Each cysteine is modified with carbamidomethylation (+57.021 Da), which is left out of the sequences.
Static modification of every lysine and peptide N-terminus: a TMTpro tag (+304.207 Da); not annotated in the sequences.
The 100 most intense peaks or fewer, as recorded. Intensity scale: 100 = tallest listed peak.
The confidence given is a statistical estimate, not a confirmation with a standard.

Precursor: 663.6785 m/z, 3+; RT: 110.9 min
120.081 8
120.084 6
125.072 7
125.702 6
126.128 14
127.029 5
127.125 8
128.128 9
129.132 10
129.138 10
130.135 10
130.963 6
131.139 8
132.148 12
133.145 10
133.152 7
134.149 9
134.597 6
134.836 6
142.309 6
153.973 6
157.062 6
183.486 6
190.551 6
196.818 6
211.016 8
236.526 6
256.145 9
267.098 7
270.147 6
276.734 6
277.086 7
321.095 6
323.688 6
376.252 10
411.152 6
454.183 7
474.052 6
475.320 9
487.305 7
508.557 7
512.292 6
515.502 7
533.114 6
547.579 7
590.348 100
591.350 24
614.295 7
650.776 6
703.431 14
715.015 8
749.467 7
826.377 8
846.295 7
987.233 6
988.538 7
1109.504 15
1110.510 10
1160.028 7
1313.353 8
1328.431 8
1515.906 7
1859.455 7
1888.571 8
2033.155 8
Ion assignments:
590.348: b3
591.350: b3 isotope
1109.504: y8-64
703.431: b4
126.128: reporter
132.148: reporter
376.252: b1
129.132: reporter
133.145: reporter
130.135: reporter
129.138: reporter
1110.510: y8-64 isotope
128.128: reporter
134.149: reporter
475.320: b2
131.139: reporter
127.125: reporter
120.081: imm. F
826.377: y6-64
614.295: y4
133.152: reporter
Best match: AVDLIPWM(+15.99)EYEFR
Posterior probability: 0.90
Other possibilities: none in contention
Mods: oxidation on M8 | Monoisotopic mass: 1988.0038 Da | Error: +4.9 ppm | Share of listed intensity explained: 52% | Backbone bonds with an ion: 5 of 12 | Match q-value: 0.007 | Residues the ladder does not order: I5-E9, Y10-R13

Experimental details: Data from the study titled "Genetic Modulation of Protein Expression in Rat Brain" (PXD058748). In terms of species, the sample is from Rattus norvegicus. The proteins had been digested by trypsin. Recorded with HCD fragmentation (instrument: Orbitrap Fusion).